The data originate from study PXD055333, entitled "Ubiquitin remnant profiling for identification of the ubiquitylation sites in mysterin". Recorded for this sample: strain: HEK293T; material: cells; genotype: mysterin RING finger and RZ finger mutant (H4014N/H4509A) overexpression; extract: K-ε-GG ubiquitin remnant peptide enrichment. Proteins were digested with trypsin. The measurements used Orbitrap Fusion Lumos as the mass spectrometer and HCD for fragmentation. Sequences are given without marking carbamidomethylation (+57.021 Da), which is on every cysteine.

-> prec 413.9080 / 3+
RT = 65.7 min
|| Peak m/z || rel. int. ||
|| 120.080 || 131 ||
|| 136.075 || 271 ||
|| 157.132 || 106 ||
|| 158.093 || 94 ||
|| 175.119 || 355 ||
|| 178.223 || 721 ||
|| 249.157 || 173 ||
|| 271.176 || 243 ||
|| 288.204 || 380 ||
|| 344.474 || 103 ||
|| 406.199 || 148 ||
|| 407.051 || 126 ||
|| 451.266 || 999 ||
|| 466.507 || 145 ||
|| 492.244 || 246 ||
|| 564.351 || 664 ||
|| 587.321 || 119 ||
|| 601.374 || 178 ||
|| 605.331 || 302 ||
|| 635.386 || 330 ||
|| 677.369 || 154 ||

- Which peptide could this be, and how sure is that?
  KAYELALYLR
Est. probability: 99%

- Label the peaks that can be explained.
  136.08 immonium Y, 158.09 y1-NH3, 175.12 y1, 271.18 y2-NH3, 288.20 y2, 406.20 YEL internal, 451.27 y3, 492.24 b4, 564.35 y4, 587.32 b5-H2O, 605.33 b5, 635.39 y5

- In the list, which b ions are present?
  b4 and b5.